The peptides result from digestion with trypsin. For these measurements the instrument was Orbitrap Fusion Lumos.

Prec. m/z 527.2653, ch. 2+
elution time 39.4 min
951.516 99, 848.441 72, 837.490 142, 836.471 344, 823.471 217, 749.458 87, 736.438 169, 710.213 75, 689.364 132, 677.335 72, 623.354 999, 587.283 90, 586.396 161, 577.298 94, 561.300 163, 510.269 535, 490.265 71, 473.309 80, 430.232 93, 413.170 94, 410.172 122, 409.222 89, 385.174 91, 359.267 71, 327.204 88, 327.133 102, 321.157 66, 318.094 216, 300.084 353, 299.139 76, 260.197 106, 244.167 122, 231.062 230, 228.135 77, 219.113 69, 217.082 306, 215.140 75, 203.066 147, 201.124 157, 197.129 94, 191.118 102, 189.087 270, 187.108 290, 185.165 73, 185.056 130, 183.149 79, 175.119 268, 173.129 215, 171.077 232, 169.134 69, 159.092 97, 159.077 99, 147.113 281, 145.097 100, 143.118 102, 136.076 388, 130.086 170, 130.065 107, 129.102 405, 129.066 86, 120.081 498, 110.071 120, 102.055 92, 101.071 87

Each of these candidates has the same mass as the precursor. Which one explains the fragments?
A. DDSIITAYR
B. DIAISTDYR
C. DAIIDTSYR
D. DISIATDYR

A. Matched b and y ions per candidate: 8 for A, 1 for B, 1 for C and 1 for D.

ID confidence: confident
Peak identities:
136.08 Y immonium
175.12 y1
203.07 a2
231.06 b2
300.08 b3-H2O
318.09 b3
321.16 y2-NH3
409.22 y3
413.17 b4-H2O
510.27 y4
623.35 y5
736.44 y6
823.47 y7